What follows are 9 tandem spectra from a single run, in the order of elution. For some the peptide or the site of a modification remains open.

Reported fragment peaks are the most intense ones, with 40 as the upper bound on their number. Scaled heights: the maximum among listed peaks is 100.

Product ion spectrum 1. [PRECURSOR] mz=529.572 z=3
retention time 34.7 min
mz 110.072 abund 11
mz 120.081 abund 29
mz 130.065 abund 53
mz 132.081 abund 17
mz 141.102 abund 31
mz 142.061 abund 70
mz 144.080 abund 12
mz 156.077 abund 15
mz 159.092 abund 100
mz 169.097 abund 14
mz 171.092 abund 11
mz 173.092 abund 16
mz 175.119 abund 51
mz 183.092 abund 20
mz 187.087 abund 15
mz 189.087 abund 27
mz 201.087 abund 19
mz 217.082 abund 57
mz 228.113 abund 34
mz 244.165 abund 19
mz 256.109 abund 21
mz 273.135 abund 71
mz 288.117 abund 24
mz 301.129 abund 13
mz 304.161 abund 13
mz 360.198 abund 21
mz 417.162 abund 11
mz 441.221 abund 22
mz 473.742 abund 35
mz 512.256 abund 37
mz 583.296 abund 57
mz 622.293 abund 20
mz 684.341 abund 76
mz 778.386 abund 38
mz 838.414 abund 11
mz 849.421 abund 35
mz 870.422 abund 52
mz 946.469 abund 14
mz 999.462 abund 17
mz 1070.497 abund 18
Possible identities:
  [+57.0215]-GWSEAEWTAAHER	70%
Annotation:
mz 110.072 abund 11 "imm H"
mz 120.081 abund 29 "?"
mz 130.065 abund 53 "?"
mz 132.081 abund 17 "?"
mz 141.102 abund 31 "?"
mz 142.061 abund 70 "?"
mz 144.080 abund 12 "?"
mz 156.077 abund 15 "?"
mz 159.092 abund 100 "imm W"
mz 169.097 abund 14 "?"
mz 171.092 abund 11 "?"
mz 173.092 abund 16 "int. TA"
mz 175.119 abund 51 "y1"
mz 183.092 abund 20 "?"
mz 187.087 abund 15 "?"
mz 189.087 abund 27 "int. SE-CO"
mz 201.087 abund 19 "int. EA"
mz 217.082 abund 57 "int. SE"
mz 228.113 abund 34 "?"
mz 244.165 abund 19 "?"
mz 256.109 abund 21 "?"
mz 273.135 abund 71 "a2"
mz 288.117 abund 24 "int. SEA"
mz 301.129 abund 13 "b2"
mz 304.161 abund 13 "y2"
mz 360.198 abund 21 "?"
mz 417.162 abund 11 "int. SEAE"
mz 441.221 abund 22 "y3"
mz 473.742 abund 35 "?"
mz 512.256 abund 37 "y4"
mz 583.296 abund 57 "y5"
mz 622.293 abund 20 "?"
mz 684.341 abund 76 "y6"
mz 778.386 abund 38 "?"
mz 838.414 abund 11 "?"
mz 849.421 abund 35 "?"
mz 870.422 abund 52 "y7"
mz 946.469 abund 14 "?"
mz 999.462 abund 17 "y8"
mz 1070.497 abund 18 "y9"

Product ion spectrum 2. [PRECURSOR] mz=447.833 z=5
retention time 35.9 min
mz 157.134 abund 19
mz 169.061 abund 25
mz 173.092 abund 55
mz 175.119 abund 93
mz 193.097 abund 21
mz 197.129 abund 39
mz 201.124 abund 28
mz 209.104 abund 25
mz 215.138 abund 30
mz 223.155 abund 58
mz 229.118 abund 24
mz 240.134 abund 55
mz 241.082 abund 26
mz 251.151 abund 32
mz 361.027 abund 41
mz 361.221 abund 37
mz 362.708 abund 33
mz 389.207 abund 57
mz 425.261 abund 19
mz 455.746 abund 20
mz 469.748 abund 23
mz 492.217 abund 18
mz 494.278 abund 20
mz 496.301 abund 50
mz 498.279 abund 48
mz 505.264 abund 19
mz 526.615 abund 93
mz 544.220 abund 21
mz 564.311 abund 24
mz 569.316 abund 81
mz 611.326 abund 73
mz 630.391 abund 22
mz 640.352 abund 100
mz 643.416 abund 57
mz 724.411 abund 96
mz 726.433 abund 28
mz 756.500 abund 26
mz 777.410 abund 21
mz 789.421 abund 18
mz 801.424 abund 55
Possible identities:
  EGVEELGYDRVPLHAAHSVR isolated at M+1	90%
Molecular formula: C97H152N30O31
Intensity explained: 40%
Annotation:
mz 157.134 abund 19 "?"
mz 169.061 abund 25 "b2-H2O"
mz 173.092 abund 55 "?"
mz 175.119 abund 93 "y1"
mz 193.097 abund 21 "?"
mz 197.129 abund 39 "?"
mz 201.124 abund 28 "?"
mz 209.104 abund 25 "?"
mz 215.138 abund 30 "?"
mz 223.155 abund 58 "?"
mz 229.118 abund 24 "?"
mz 240.134 abund 55 "?"
mz 241.082 abund 26 "?"
mz 251.151 abund 32 "?"
mz 361.027 abund 41 "?"
mz 361.221 abund 37 "y3"
mz 362.708 abund 33 "?"
mz 389.207 abund 57 "y7^2"
mz 425.261 abund 19 "?"
mz 455.746 abund 20 "?"
mz 469.748 abund 23 "?"
mz 492.217 abund 18 "int. GYDR"
mz 494.278 abund 20 "y9^2"
mz 496.301 abund 50 "?"
mz 498.279 abund 48 "y4"
mz 505.264 abund 19 "?"
mz 526.615 abund 93 "y14^3"
mz 544.220 abund 21 "b5"
mz 564.311 abund 24 "y15^3"
mz 569.316 abund 81 "y5"
mz 611.326 abund 73 "?"
mz 630.391 abund 22 "?"
mz 640.352 abund 100 "y6"
mz 643.416 abund 57 "?"
mz 724.411 abund 96 "?"
mz 726.433 abund 28 "?"
mz 756.500 abund 26 "?"
mz 777.410 abund 21 "y7"
mz 789.421 abund 18 "y14^2"
mz 801.424 abund 55 "?"

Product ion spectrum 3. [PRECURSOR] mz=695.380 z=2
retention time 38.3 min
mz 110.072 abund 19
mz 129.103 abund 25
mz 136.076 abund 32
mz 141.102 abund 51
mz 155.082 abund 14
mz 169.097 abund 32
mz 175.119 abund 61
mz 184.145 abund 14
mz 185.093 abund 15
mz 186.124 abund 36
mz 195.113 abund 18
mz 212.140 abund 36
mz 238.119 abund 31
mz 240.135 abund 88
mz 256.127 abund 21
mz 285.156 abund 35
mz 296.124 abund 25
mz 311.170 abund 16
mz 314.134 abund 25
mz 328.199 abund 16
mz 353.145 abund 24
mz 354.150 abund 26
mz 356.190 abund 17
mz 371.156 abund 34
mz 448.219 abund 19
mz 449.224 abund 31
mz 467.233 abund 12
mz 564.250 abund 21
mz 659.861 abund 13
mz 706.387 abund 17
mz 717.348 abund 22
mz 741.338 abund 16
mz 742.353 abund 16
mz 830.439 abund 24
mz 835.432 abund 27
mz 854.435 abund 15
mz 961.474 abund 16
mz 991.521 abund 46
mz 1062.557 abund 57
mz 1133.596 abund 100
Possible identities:
  AK[+57.0215]AAGVEAVVFDR	70%
Annotation:
mz 110.072 abund 19 "?"
mz 129.103 abund 25 "?"
mz 136.076 abund 32 "?"
mz 141.102 abund 51 "?"
mz 155.082 abund 14 "?"
mz 169.097 abund 32 "?"
mz 175.119 abund 61 "y1"
mz 184.145 abund 14 "?"
mz 185.093 abund 15 "?"
mz 186.124 abund 36 "?"
mz 195.113 abund 18 "?"
mz 212.140 abund 36 "?"
mz 238.119 abund 31 "?"
mz 240.135 abund 88 "b2-NH3"
mz 256.127 abund 21 "?"
mz 285.156 abund 35 "?"
mz 296.124 abund 25 "?"
mz 311.170 abund 16 "b3-NH3"
mz 314.134 abund 25 "?"
mz 328.199 abund 16 "b3"
mz 353.145 abund 24 "?"
mz 354.150 abund 26 "?"
mz 356.190 abund 17 "?"
mz 371.156 abund 34 "?"
mz 448.219 abund 19 "?"
mz 449.224 abund 31 "?"
mz 467.233 abund 12 "?"
mz 564.250 abund 21 "?"
mz 659.861 abund 13 "y12^2"
mz 706.387 abund 17 "y6"
mz 717.348 abund 22 "?"
mz 741.338 abund 16 "?"
mz 742.353 abund 16 "?"
mz 830.439 abund 24 "?"
mz 835.432 abund 27 "y7"
mz 854.435 abund 15 "?"
mz 961.474 abund 16 "?"
mz 991.521 abund 46 "y9"
mz 1062.557 abund 57 "y10"
mz 1133.596 abund 100 "y11"

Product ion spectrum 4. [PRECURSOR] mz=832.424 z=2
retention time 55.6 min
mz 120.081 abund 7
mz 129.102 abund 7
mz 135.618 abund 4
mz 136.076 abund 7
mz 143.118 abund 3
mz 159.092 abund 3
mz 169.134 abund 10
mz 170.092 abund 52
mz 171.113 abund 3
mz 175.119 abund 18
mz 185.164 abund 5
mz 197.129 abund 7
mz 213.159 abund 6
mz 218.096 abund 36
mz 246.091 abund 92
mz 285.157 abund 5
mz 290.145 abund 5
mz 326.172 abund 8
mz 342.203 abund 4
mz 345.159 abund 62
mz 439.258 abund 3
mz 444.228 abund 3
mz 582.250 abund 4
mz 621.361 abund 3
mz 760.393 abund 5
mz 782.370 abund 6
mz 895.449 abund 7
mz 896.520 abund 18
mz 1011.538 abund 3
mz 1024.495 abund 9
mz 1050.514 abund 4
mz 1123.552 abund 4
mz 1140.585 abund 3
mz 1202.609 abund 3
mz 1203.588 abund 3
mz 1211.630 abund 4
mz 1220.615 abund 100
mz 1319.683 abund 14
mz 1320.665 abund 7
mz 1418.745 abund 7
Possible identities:
  [+57.0215]-GMVVPVEITVYEDR	65%
  GM[+57.0215]VVPVEITVYEDR	5%
Annotation, assuming the first:
mz 120.081 abund 7 "?"
mz 129.102 abund 7 "?"
mz 135.618 abund 4 "?"
mz 136.076 abund 7 "imm Y"
mz 143.118 abund 3 "?"
mz 159.092 abund 3 "?"
mz 169.134 abund 10 "int. VP-CO"
mz 170.092 abund 52 "?"
mz 171.113 abund 3 "?"
mz 175.119 abund 18 "y1"
mz 185.164 abund 5 "?"
mz 197.129 abund 7 "int. VP"
mz 213.159 abund 6 "?"
mz 218.096 abund 36 "a2"
mz 246.091 abund 92 "b2"
mz 285.157 abund 5 "?"
mz 290.145 abund 5 "y2"
mz 326.172 abund 8 "int. PVE"
mz 342.203 abund 4 "int. VEI"
mz 345.159 abund 62 "b3"
mz 439.258 abund 3 "int. PVEI"
mz 444.228 abund 3 "b4"
mz 582.250 abund 4 "y4"
mz 621.361 abund 3 "?"
mz 760.393 abund 5 "?"
mz 782.370 abund 6 "y6"
mz 895.449 abund 7 "y7"
mz 896.520 abund 18 "?"
mz 1011.538 abund 3 "?"
mz 1024.495 abund 9 "y8"
mz 1050.514 abund 4 "?"
mz 1123.552 abund 4 "y9"
mz 1140.585 abund 3 "?"
mz 1202.609 abund 3 "y10-H2O"
mz 1203.588 abund 3 "y10-NH3"
mz 1211.630 abund 4 "?"
mz 1220.615 abund 100 "y10"
mz 1319.683 abund 14 "y11"
mz 1320.665 abund 7 "?"
mz 1418.745 abund 7 "y12"

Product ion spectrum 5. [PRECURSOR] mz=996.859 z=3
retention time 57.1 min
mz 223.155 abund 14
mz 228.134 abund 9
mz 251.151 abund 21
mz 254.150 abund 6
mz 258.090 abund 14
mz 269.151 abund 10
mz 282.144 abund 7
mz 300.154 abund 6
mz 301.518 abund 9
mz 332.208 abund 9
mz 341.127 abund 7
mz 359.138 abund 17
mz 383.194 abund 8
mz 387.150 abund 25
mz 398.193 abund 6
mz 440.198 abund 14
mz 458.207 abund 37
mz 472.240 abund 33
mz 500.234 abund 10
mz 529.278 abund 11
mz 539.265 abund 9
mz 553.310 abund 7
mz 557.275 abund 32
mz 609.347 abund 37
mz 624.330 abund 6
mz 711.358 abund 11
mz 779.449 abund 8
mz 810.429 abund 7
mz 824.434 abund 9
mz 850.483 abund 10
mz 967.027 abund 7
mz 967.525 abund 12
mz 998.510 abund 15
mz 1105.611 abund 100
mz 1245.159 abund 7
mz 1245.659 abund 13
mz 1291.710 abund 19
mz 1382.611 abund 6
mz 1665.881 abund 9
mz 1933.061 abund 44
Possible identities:
  AEEGIPC[+57.0215]TVVPGISSSISVPSAAGIPVTHR	90%
Molecular formula: C129H214N36O43S
Intensity explained: 74%
Annotation:
mz 223.155 abund 14 "?"
mz 228.134 abund 9 "?"
mz 251.151 abund 21 "?"
mz 254.150 abund 6 "int. VPG"
mz 258.090 abund 14 "int. PC[+57.0215]"
mz 269.151 abund 10 "?"
mz 282.144 abund 7 "int. EGI-H2O"
mz 300.154 abund 6 "int. EGI"
mz 301.518 abund 9 "?"
mz 332.208 abund 9 "?"
mz 341.127 abund 7 "int. PC[+57.0215]T-H2O"
mz 359.138 abund 17 "int. PC[+57.0215]T"
mz 383.194 abund 8 "?"
mz 387.150 abund 25 "b4"
mz 398.193 abund 6 "?"
mz 440.198 abund 14 "?"
mz 458.207 abund 37 "int. PC[+57.0215]TV"
mz 472.240 abund 33 "a5"
mz 500.234 abund 10 "b5"
mz 529.278 abund 11 "?"
mz 539.265 abund 9 "?"
mz 553.310 abund 7 "y11^2"
mz 557.275 abund 32 "int. PC[+57.0215]TVV"
mz 609.347 abund 37 "y5"
mz 624.330 abund 6 "?"
mz 711.358 abund 11 "?"
mz 779.449 abund 8 "y7"
mz 810.429 abund 7 "?"
mz 824.434 abund 9 "y17-H2O^2"
mz 850.483 abund 10 "y8"
mz 967.027 abund 7 "y20^2"
mz 967.525 abund 12 "y20^2 isotope"
mz 998.510 abund 15 "?"
mz 1105.611 abund 100 "y11"
mz 1245.159 abund 7 "y25^2"
mz 1245.659 abund 13 "y25^2 isotope"
mz 1291.710 abund 19 "y13"
mz 1382.611 abund 6 "?"
mz 1665.881 abund 9 "y17"
mz 1933.061 abund 44 "y20"

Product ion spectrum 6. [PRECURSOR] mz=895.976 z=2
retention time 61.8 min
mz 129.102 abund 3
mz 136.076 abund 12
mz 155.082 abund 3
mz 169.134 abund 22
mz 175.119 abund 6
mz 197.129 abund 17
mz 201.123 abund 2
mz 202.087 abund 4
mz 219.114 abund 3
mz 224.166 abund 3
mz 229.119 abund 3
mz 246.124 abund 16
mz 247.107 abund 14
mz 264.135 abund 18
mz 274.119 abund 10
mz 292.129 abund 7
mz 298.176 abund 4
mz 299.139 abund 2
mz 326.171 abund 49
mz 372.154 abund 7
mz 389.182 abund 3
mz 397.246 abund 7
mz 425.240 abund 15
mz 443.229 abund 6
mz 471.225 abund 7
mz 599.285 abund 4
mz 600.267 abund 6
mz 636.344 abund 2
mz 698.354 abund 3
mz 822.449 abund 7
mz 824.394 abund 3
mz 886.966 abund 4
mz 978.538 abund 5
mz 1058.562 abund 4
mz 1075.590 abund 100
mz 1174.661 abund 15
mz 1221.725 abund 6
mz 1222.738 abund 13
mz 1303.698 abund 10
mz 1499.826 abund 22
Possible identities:
  QYPVEVPGVSVSNFLR	99%
Molecular formula: C82H127N21O24
Intensity explained: 82%
Protein's organism: Streptomyces peucetius
Annotation:
mz 129.102 abund 3 "?"
mz 136.076 abund 12 "imm Y"
mz 155.082 abund 3 "int. PG"
mz 169.134 abund 22 "int. PV-CO"
mz 175.119 abund 6 "y1"
mz 197.129 abund 17 "int. PV"
mz 201.123 abund 2 "int. VE-CO"
mz 202.087 abund 4 "?"
mz 219.114 abund 3 "?"
mz 224.166 abund 3 "?"
mz 229.119 abund 3 "int. VE"
mz 246.124 abund 16 "?"
mz 247.107 abund 14 "?"
mz 264.135 abund 18 "a2"
mz 274.119 abund 10 "b2-H2O"
mz 292.129 abund 7 "b2"
mz 298.176 abund 4 "?"
mz 299.139 abund 2 "?"
mz 326.171 abund 49 "int. PVE"
mz 372.154 abund 7 "b3-NH3"
mz 389.182 abund 3 "b3"
mz 397.246 abund 7 "?"
mz 425.240 abund 15 "int. PVEV"
mz 443.229 abund 6 "?"
mz 471.225 abund 7 "b4-NH3"
mz 599.285 abund 4 "b5-H2O"
mz 600.267 abund 6 "b5-NH3"
mz 636.344 abund 2 "y5"
mz 698.354 abund 3 "b6-H2O"
mz 822.449 abund 7 "y7"
mz 824.394 abund 3 "?"
mz 886.966 abund 4 "precursor-H2O^2"
mz 978.538 abund 5 "y9"
mz 1058.562 abund 4 "y10-NH3"
mz 1075.590 abund 100 "y10"
mz 1174.661 abund 15 "y11"
mz 1221.725 abund 6 "?"
mz 1222.738 abund 13 "?"
mz 1303.698 abund 10 "y12"
mz 1499.826 abund 22 "y14"

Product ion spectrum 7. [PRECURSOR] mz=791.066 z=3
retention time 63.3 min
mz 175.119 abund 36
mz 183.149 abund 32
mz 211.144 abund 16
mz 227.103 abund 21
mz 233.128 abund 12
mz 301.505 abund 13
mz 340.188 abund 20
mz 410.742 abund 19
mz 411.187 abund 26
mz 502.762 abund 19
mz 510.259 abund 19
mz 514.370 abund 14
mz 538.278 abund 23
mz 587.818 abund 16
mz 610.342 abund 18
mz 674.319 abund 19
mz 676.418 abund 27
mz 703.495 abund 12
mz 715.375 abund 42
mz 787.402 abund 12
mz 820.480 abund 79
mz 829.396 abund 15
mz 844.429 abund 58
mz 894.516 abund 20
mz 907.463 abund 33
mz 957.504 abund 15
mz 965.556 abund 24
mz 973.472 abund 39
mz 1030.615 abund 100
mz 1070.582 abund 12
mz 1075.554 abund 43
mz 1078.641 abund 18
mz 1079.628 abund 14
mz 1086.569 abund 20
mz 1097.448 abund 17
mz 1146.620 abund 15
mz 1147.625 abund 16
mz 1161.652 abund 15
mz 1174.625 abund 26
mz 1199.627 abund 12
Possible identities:
  FGYASDETPELMPLPINLAHR	90%
Molecular formula: C107H163N27O32S
Intensity explained: 30%
Protein's organism: Streptomyces peucetius
Annotation:
mz 175.119 abund 36 "y1"
mz 183.149 abund 32 "?"
mz 211.144 abund 16 "?"
mz 227.103 abund 21 "?"
mz 233.128 abund 12 "?"
mz 301.505 abund 13 "?"
mz 340.188 abund 20 "int. PEL"
mz 410.742 abund 19 "y7^2"
mz 411.187 abund 26 "?"
mz 502.762 abund 19 "?"
mz 510.259 abund 19 "?"
mz 514.370 abund 14 "?"
mz 538.278 abund 23 "?"
mz 587.818 abund 16 "?"
mz 610.342 abund 18 "y5"
mz 674.319 abund 19 "?"
mz 676.418 abund 27 "?"
mz 703.495 abund 12 "?"
mz 715.375 abund 42 "?"
mz 787.402 abund 12 "?"
mz 820.480 abund 79 "y7"
mz 829.396 abund 15 "?"
mz 844.429 abund 58 "?"
mz 894.516 abund 20 "?"
mz 907.463 abund 33 "?"
mz 957.504 abund 15 "?"
mz 965.556 abund 24 "?"
mz 973.472 abund 39 "?"
mz 1030.615 abund 100 "y9"
mz 1070.582 abund 12 "?"
mz 1075.554 abund 43 "?"
mz 1078.641 abund 18 "?"
mz 1079.628 abund 14 "?"
mz 1086.569 abund 20 "?"
mz 1097.448 abund 17 "b10"
mz 1146.620 abund 15 "?"
mz 1147.625 abund 16 "?"
mz 1161.652 abund 15 "y10"
mz 1174.625 abund 26 "?"
mz 1199.627 abund 12 "?"

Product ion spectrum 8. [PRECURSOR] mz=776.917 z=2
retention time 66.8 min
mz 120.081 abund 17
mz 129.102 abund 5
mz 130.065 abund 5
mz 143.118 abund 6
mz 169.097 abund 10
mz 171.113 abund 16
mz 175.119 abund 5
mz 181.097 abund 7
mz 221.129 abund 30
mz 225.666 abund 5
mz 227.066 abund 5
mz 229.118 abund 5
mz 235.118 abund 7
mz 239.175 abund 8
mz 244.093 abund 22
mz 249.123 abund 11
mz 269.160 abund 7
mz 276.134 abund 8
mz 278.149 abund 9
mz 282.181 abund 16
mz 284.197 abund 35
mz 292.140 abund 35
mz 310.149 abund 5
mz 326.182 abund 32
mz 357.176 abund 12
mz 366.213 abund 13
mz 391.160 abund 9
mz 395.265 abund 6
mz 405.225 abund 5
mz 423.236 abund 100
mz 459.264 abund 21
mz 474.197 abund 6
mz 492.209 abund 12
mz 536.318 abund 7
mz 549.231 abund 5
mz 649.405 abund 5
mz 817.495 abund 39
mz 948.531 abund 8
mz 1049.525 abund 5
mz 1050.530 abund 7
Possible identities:
  TFQDLMPAILPH[+57.0215]L	75%
Annotation:
mz 120.081 abund 17 "imm F"
mz 129.102 abund 5 "?"
mz 130.065 abund 5 "?"
mz 143.118 abund 6 "?"
mz 169.097 abund 10 "int. PA"
mz 171.113 abund 16 "?"
mz 175.119 abund 5 "?"
mz 181.097 abund 7 "?"
mz 221.129 abund 30 "a2"
mz 225.666 abund 5 "?"
mz 227.066 abund 5 "?"
mz 229.118 abund 5 "int. DL"
mz 235.118 abund 7 "?"
mz 239.175 abund 8 "?"
mz 244.093 abund 22 "int. QD"
mz 249.123 abund 11 "b2"
mz 269.160 abund 7 "?"
mz 276.134 abund 8 "int. FQ"
mz 278.149 abund 9 "?"
mz 282.181 abund 16 "int. PAI"
mz 284.197 abund 35 "?"
mz 292.140 abund 35 "int. PH[+57.0215]"
mz 310.149 abund 5 "?"
mz 326.182 abund 32 "y2"
mz 357.176 abund 12 "int. QDL"
mz 366.213 abund 13 "?"
mz 391.160 abund 9 "int. FQD"
mz 395.265 abund 6 "int. PAIL"
mz 405.225 abund 5 "y3-H2O"
mz 423.236 abund 100 "y3"
mz 459.264 abund 21 "?"
mz 474.197 abund 6 "b4-H2O"
mz 492.209 abund 12 "b4"
mz 536.318 abund 7 "y4"
mz 549.231 abund 5 "?"
mz 649.405 abund 5 "y5"
mz 817.495 abund 39 "y7"
mz 948.531 abund 8 "y8"
mz 1049.525 abund 5 "?"
mz 1050.530 abund 7 "?"

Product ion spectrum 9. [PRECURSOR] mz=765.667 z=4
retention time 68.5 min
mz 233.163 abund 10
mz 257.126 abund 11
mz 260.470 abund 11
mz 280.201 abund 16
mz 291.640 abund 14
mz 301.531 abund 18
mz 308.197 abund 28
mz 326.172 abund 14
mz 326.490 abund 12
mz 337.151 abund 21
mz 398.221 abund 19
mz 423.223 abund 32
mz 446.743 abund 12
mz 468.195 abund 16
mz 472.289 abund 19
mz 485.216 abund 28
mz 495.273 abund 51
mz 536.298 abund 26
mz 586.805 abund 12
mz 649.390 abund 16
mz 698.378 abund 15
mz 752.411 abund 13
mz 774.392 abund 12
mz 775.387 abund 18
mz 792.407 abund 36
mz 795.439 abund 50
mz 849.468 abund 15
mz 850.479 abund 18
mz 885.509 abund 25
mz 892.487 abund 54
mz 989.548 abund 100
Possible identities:
  QQPMPPLPPLDLLAELTNTPPPPETPVR isolated at M+1	85%
Molecular formula: C139H224N34O41S
Intensity explained: 74%
Protein's organism: Streptomyces peucetius
Annotation:
mz 233.163 abund 10 "?"
mz 257.126 abund 11 "b2"
mz 260.470 abund 11 "?"
mz 280.201 abund 16 "?"
mz 291.640 abund 14 "?"
mz 301.531 abund 18 "?"
mz 308.197 abund 28 "int. PPL"
mz 326.172 abund 14 "int. PLD"
mz 326.490 abund 12 "?"
mz 337.151 abund 21 "b3-NH3"
mz 398.221 abund 19 "y7^2"
mz 423.223 abund 32 "int. PPLD"
mz 446.743 abund 12 "y8^2"
mz 468.195 abund 16 "b4-NH3"
mz 472.289 abund 19 "y4"
mz 485.216 abund 28 "b4"
mz 495.273 abund 51 "y9^2"
mz 536.298 abund 26 "?"
mz 586.805 abund 12 "?"
mz 649.390 abund 16 "int. PPLDLL"
mz 698.378 abund 15 "y6"
mz 752.411 abund 13 "?"
mz 774.392 abund 12 "y14^2"
mz 775.387 abund 18 "b7-NH3"
mz 792.407 abund 36 "b7"
mz 795.439 abund 50 "y7"
mz 849.468 abund 15 "?"
mz 850.479 abund 18 "?"
mz 885.509 abund 25 "?"
mz 892.487 abund 54 "y8"
mz 989.548 abund 100 "y9"

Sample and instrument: The specimen is from Streptomyces peucetius subsp. caesius. Digest: trypsin. Acquisition details: instrument Q Exactive HF, fragmentation HCD.